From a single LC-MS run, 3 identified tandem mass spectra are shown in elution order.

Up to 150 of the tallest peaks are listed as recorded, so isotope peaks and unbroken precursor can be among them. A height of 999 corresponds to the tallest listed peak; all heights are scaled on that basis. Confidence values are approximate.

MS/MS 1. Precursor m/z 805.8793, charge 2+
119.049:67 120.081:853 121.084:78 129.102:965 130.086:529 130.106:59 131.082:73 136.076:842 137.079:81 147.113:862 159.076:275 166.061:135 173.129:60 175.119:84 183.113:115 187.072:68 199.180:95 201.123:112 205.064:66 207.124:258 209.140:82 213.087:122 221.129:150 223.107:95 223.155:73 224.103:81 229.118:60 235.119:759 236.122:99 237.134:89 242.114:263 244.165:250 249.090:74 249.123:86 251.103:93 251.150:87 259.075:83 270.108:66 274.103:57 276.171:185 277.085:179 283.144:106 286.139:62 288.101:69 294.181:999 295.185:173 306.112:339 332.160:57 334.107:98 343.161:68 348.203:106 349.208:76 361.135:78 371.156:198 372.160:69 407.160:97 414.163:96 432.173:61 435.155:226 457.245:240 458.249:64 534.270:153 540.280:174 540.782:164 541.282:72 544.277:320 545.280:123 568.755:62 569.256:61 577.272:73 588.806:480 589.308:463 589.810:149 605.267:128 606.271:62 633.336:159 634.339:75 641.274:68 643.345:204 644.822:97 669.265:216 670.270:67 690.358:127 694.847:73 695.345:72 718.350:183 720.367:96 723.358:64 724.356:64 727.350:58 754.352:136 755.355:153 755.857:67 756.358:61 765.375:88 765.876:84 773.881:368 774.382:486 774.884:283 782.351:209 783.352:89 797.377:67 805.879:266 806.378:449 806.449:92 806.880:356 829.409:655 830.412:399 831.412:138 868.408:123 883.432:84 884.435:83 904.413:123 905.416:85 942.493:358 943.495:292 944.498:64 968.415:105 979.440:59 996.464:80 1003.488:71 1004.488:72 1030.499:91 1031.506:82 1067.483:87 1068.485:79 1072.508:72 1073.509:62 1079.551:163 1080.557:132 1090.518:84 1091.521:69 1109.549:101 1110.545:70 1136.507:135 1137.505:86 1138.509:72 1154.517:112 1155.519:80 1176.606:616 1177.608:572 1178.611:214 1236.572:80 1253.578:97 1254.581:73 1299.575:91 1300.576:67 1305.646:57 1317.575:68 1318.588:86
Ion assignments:
ion	m/z
y1+	147.113
y2+	294.181
y3+	457.245
y4+	544.277
y5+	643.345
y7+	829.409
y8+	942.493
y9+	1079.551
y9++	540.280
y10+	1176.606
y10++	588.806
y11+	1305.646
y13++	755.355
b2+	159.076
b3+	306.112
b4+	435.155
b6+	669.265
b7+	782.351
b9+	968.415
b10+	1067.483
b11+	1154.517
b12+	1317.575
y1-H2O+	129.102
y1-NH3+	130.086
y2-H2O+	276.171
y13-CH4SO++	723.358
b3-CH4SO+	242.114
b3-H2O+	288.101
b4-CH4SO+	371.156
b6-CH4SO+	605.267
b7-CH4SO+	718.350
b9-CH4SO+	904.413
b10-CH4SO+	1003.488
b11-CH4SO+	1090.518
b11-H2O+	1136.507
b11-H2O++	568.755
b12-CH4SO+	1253.578
b12-H2O+	1299.575
a2+	131.082
a4+	407.160
a6+	641.274
a7+	754.352
prec-CH4SO++	773.881
prec++	805.879
GE internal	187.072
EV-CO internal	201.123
GM[Oxidation] internal	205.064
PH-CO internal	207.124
SY-CO internal	223.107
HI-CO internal	223.155
EV internal	229.118
PH internal	235.119
M[Oxidation]E-CO internal	249.090
SY internal	251.103
HI internal	251.150
M[Oxidation]E-H2O internal	259.075
M[Oxidation]E internal	277.085
GEV internal	286.139
GM[Oxidation]E internal	334.107
PHI internal	348.203
PHIGE internal	534.270
PHIGEV internal	633.336
F immonium	120.081
Y immonium	136.076
F immonium iso1	121.084
y1-H2O+ iso1	130.106
Y immonium iso1	137.079
PH internal iso1	236.122
y2+ iso1	295.185
b4-CH4SO+ iso1	372.160
y3+ iso1	458.249
y9++ iso1	540.782
y9++ iso2	541.282
y4+ iso1	545.280
b11-H2O++ iso1	569.256
y10++ iso1	589.308
y10++ iso2	589.810
b6-CH4SO+ iso1	606.271
PHIGEV internal iso1	634.339
b6+ iso1	670.270
y13++ iso1	755.857
y13++ iso2	756.358
prec-CH4SO++ iso1	774.382
prec-CH4SO++ iso2	774.884
b7+ iso1	783.352
prec++ iso1	806.378
prec++ iso2	806.880
y7+ iso1	830.412
y7+ iso2	831.412
b9-CH4SO+ iso1	905.416
y8+ iso1	943.495
y8+ iso2	944.498
b10-CH4SO+ iso1	1004.488
b10+ iso1	1068.485
y9+ iso1	1080.557
b11-CH4SO+ iso1	1091.521
b11-H2O+ iso1	1137.505
b11-H2O+ iso2	1138.509
b11+ iso1	1155.519
y10+ iso1	1177.608
y10+ iso2	1178.611
b12-CH4SO+ iso1	1254.581
b12-H2O+ iso1	1300.576
b12+ iso1	1318.588
Possible identities: {"TGM[Oxidation]EPHIGEVSYFK": "99%"}
Error: -0.4 ppm

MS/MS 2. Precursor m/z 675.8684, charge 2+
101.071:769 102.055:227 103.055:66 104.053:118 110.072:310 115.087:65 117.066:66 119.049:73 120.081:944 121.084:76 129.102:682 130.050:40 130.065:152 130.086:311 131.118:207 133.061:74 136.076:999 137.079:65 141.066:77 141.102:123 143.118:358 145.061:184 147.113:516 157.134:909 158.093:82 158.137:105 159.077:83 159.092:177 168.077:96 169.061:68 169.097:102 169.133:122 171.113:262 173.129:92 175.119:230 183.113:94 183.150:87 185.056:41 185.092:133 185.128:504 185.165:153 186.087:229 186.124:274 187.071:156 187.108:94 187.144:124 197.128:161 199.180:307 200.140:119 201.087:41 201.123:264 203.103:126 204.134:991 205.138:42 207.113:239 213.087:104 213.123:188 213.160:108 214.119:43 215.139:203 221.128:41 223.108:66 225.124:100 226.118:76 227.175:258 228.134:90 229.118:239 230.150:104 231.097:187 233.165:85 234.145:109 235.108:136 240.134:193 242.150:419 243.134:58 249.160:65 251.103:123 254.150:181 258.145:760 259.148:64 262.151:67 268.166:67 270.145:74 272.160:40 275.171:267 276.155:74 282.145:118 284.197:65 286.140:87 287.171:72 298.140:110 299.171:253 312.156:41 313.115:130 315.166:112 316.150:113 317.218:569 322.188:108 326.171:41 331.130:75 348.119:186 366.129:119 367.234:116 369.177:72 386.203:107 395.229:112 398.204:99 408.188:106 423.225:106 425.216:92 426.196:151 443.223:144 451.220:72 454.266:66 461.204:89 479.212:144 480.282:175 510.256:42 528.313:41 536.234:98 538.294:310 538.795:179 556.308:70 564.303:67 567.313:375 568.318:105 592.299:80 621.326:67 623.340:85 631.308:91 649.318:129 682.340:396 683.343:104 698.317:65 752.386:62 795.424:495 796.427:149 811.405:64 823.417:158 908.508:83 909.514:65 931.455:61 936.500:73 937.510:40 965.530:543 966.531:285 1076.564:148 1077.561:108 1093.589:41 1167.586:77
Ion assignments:
ion	m/z
y1+	147.113
y2+	204.134
y3+	317.218
y4+	480.282
y5+	567.313
y6+	682.340
y7+	795.424
y8+	908.508
y9+	965.530
y10+	1093.589
b2+	145.061
b3+	258.145
b4+	386.203
b5+	443.223
b6+	556.308
y1-H2O+	129.102
y1-NH3+	130.086
y2-H2O+	186.124
y2-NH3+	187.108
y10-NH3+	1076.564
y12-H2O++	623.340
b3-H2O+	240.134
b4-NH3+	369.177
b5-H2O+	425.216
b5-NH3+	426.196
b6-H2O+	538.294
a2+	117.066
a3+	230.150
a6+	528.313
GII internal	284.197
IDS-H2O internal	298.140
GLQ internal	299.171
IDS internal	316.150
DSY-H2O internal	348.119
DSY internal	366.129
IDSY internal	479.212
Q immonium	101.071
Y immonium	136.076
Y immonium iso1	137.079
y2+ iso1	205.138
b3+ iso1	259.148
y5+ iso1	568.318
y6+ iso1	683.343
y7+ iso1	796.427
y8+ iso1	909.514
y9+ iso1	966.531
y10-NH3+ iso1	1077.561
Possible identities: {"SGLQGIIDSYIGK": "99%"}
Error: +2.3 ppm

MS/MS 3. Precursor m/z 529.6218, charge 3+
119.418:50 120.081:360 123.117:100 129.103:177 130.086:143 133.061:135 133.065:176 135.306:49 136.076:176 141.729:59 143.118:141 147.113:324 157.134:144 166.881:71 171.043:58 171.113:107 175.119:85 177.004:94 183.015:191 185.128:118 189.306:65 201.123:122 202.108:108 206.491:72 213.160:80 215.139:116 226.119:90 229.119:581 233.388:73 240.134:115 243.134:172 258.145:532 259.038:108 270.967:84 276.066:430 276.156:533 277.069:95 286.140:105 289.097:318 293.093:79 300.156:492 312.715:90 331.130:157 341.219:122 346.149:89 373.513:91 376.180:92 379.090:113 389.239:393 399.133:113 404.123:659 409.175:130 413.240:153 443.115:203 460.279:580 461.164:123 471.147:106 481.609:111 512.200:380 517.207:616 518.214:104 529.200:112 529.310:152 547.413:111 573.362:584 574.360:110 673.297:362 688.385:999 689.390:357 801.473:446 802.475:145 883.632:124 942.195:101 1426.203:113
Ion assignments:
ion	m/z
y1+	147.113
y2+	276.156
y3+	389.239
y4+	460.279
y5+	573.362
y6+	688.385
y7+	801.473
b2+	276.066
b3+	404.123
b4+	517.207
b6+	673.297
y1-H2O+	129.103
y1-NH3+	130.086
y2-H2O+	258.145
GL-CO internal	143.118
LA-CO internal	157.134
GL internal	171.113
LA internal	185.128
LD-CO internal	201.123
LV internal	213.160
LE-CO internal	215.139
LD internal	229.119
LE internal	243.134
C[Carbamidomethyl]Q internal	289.097
DLA internal	300.156
QLV internal	341.219
LDLA internal	413.240
b2+ iso1	277.069
b4+ iso1	518.214
y5+ iso1	574.360
y6+ iso1	689.390
y7+ iso1	802.475
Possible identities: {"DC[Carbamidomethyl]QLVGLLDLALEK": "99%"}
Error: +3.2 ppm

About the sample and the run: Proteolytic enzyme: trypsin. Precursors were fragmented using HCD; instrument: Q Exactive.